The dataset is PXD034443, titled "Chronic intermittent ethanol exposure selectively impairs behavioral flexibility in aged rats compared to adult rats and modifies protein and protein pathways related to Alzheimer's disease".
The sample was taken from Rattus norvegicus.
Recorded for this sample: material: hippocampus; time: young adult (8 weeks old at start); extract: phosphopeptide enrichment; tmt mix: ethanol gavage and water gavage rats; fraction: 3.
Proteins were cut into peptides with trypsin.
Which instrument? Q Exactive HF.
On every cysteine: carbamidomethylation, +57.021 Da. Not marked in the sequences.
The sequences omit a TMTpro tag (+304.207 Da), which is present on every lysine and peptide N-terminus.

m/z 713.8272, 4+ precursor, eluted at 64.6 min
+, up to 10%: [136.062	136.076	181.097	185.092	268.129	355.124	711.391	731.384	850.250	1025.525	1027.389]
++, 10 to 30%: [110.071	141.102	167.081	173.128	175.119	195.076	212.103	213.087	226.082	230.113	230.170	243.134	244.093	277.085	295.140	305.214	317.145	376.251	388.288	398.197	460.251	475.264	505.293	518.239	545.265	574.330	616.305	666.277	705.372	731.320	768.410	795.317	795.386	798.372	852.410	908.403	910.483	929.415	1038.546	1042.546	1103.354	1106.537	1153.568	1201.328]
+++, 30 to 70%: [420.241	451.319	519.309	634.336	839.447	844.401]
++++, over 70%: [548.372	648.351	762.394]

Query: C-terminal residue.
R (arginine).

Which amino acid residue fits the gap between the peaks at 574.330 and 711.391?
The gap comes to 137.061. The residue that fits is histidine (H), residue mass 137.059.

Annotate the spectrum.
- y1, 175.119
- y4, 475.264
- y5, 574.330
- y6, 711.391
- y7, 768.410
- y8, 839.447
- y9, 910.483
- y10, 1038.546
- y11, 1153.568
- b1, 376.251
- b2, 505.293
- b3, 634.336
- b4, 705.372
- b5, 762.394
- H immonium, 110.071
- intact tag, 305.214

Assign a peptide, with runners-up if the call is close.
AEEAGIGDT(ph)PNMEDQAAGHVTQAR (99%)